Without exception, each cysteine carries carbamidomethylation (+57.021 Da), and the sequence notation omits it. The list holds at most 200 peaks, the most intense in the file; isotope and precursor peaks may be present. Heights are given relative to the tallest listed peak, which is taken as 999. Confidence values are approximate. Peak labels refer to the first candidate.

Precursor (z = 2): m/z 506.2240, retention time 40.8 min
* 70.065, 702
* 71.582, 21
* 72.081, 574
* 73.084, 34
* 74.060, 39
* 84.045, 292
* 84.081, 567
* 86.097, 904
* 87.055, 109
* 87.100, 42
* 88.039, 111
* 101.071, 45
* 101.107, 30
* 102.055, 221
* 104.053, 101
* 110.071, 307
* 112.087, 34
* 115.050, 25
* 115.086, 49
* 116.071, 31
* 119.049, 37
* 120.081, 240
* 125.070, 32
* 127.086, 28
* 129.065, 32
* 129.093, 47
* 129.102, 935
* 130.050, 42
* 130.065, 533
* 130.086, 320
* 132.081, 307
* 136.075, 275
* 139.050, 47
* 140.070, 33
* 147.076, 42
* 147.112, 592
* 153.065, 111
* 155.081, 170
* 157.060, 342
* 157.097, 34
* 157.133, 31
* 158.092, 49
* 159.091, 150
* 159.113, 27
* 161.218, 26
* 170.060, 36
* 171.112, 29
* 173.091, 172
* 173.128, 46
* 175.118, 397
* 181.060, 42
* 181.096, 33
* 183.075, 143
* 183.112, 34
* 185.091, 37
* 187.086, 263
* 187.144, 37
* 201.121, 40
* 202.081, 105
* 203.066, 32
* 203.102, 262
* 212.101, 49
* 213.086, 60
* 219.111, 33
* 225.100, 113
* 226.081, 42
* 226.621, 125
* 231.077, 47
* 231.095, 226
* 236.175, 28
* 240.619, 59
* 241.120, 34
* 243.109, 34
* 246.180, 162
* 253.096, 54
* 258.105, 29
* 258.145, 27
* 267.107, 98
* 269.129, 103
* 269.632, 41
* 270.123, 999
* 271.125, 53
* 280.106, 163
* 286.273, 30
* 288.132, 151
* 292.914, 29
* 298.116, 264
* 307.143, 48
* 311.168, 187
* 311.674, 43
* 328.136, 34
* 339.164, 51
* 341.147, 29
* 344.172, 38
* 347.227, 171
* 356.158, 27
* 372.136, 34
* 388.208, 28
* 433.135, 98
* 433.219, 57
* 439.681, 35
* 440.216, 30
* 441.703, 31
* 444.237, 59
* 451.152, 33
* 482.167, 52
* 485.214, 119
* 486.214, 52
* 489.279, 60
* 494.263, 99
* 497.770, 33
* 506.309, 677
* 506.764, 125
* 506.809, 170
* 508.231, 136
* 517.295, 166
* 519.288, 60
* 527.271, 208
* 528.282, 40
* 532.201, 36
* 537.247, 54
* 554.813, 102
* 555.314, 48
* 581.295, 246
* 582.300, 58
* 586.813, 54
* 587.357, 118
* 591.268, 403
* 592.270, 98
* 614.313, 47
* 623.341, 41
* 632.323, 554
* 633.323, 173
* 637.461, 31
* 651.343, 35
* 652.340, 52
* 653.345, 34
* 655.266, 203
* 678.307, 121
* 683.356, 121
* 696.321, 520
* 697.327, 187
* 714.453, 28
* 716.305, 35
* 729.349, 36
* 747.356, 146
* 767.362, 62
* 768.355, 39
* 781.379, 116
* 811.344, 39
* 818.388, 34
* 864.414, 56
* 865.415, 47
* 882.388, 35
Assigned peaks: 175.118 y1 | 508.231 y3 | 655.266 y4 | 328.136 y4 2+ | 811.344 y6 | 882.388 y7 | 441.703 y7 2+ | 258.105 b3 | 158.092 y1-NH3 | 344.172 y2-NH3 | 591.268 y4-CH4SO | 747.356 y6-CH4SO | 818.388 y7-CH4SO | 183.075 b2-H2O | 339.164 b4-H2O | 102.055 a1 | 173.091 a2 | 72.081 immonium V | 84.045 immonium E-H2O | 104.053 immonium M | 112.087 immonium R-NH3 | 159.091 immonium W | 73.084 immonium V isotope | 592.270 y4-CH4SO isotope
What it could be:
  EAGVM[Oxidation]M[Oxidation]WR: 90%
Error: +2.0 ppm | Backbone bonds with an ion: 6 of 7 | Measured neutral mass: 1010.433 Da | Residues the ladder does not order: M6-W7

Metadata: In terms of species, the sample is from Mytilus edulis. The sample: material: digestive gland mitochondria; extract: phosphoprotein enrichment; treatment: hypoxia-reoxygenation (10 min anoxia, 15 min reoxygenation). For digestion, trypsin was used. What were the spectra measured on? Q Exactive.